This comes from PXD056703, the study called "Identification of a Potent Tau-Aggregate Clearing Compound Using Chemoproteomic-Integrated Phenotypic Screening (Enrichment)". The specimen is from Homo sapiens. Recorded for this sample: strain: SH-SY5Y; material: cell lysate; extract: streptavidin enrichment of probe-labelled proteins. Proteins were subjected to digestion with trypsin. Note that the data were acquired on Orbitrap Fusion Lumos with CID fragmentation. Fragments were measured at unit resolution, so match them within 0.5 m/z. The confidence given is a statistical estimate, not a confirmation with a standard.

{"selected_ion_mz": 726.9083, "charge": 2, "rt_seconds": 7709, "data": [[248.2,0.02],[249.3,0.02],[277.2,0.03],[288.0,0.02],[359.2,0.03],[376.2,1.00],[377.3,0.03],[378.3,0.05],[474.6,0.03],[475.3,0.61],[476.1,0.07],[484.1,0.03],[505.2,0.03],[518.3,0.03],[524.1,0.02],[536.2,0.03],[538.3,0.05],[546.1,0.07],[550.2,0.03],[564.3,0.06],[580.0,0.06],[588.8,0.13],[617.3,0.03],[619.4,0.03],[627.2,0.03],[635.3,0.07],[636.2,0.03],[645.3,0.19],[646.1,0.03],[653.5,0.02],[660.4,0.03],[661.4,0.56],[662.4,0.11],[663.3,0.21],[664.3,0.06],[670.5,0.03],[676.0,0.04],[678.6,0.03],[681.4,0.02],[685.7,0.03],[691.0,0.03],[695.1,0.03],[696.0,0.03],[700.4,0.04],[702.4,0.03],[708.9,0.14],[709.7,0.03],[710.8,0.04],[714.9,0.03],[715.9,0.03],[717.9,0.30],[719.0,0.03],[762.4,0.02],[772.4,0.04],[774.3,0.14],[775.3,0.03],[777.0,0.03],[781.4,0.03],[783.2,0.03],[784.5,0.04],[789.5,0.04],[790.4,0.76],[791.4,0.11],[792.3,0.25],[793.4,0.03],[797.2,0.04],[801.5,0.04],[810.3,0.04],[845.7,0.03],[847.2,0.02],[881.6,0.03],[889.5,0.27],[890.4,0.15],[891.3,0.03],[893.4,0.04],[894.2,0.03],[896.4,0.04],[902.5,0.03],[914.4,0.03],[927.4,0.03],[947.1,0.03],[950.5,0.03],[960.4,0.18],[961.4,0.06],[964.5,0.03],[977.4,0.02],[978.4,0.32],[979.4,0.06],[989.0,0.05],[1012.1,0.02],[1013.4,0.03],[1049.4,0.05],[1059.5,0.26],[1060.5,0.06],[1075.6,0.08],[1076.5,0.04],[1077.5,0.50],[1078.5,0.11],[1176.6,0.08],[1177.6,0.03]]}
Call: LYTWVEWVK(+229.16) - very high
Molecular formula: C70[13C]4H106N13[15N]O16
Theoretical neutral mass: 1451.8016 Da
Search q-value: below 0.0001
Protein match: Leucine--tRNA ligase, cytoplasmic (LARS1, Q9P2J5)
Measured neutral mass: 1451.802 Da
Residues the ladder does not order: L1-Y2
Peak annotations:
376.2 → y1
475.3 → y2
661.4 → y3
790.4 → y4
889.5 → y5
1075.6 → y6
1176.6 → y7
588.8 → y7 2+
277.2 → b2
564.3 → b4
663.3 → b5
792.3 → b6
978.4 → b7
1077.5 → b8
359.2 → y1-NH3
772.4 → y4-H2O
546.1 → b4-H2O
645.3 → b5-H2O
774.3 → b6-H2O
960.4 → b7-H2O
1059.5 → b8-H2O
717.9 → precursor-H2O 2+
377.3 → y1 M+1
646.1 → b5-H2O M+1
662.4 → y3 M+1
664.3 → b5 M+1
775.3 → b6-H2O M+1
791.4 → y4 M+1
793.4 → b6 M+1
890.4 → y5 M+1
961.4 → b7-H2O M+1
979.4 → b7 M+1
1060.5 → b8-H2O M+1
1076.5 → y6 M+1
1078.5 → b8 M+1
1177.6 → y7 M+1